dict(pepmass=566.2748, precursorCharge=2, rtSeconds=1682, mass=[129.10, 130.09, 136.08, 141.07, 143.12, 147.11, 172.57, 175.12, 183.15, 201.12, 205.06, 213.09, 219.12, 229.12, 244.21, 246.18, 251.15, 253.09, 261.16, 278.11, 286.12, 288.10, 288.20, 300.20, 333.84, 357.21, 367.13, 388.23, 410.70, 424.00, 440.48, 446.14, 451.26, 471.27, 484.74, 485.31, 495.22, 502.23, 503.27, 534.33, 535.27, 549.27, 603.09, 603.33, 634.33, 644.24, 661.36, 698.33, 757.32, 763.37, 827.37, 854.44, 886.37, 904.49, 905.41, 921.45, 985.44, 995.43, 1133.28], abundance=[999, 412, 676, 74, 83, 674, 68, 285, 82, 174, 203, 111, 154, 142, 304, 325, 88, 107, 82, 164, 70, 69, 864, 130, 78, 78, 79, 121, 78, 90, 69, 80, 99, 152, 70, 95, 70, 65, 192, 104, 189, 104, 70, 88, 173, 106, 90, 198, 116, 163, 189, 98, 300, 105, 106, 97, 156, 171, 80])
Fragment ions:
147.11 → y1+ +K
246.18 → y2+ +V
603.33 → y5+ +DIE
854.44 → y7+ +NH
484.74 → y8++ +N
278.11 → b2+ +YN
644.24 → b5+ +NHD
757.32 → b6+ +I
886.37 → b7+ +E
985.44 → b8+ +V
129.10 → y1-H2O+
130.09 → y1-NH3+
357.21 → y3-H2O+
495.22 → internal HDIE
136.08 → imm Y
Plausible peptides:
  YNNHDIEVK [99%]
Chemical formula: C49H74N14O17
Share of listed intensity explained: 41%
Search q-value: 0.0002
Source protein: Haloacid dehalogenase-like hydrolase (EHI_151930, C4LSN2)
Protein positions: 201-209
Organism: Entamoeba histolytica
Order not shown by the fragments: N3-H4
Looks chimeric with: M(ox)GTEYM(ox)VNR, charge 2, m/z 566.74; its peaks: y1+ 175.12, b2+ 205.06, y3+ 388.23, y4+ 535.27, y5+ 698.33, y6+ 827.37

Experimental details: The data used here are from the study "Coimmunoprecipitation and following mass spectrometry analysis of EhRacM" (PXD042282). Organism: Entamoeba histolytica HM-1:IMSS. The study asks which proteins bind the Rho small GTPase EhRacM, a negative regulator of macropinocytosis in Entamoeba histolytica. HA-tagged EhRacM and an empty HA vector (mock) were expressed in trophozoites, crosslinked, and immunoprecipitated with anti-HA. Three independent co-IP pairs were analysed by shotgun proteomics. Protease used: trypsin. Recorded on Orbitrap Fusion Lumos.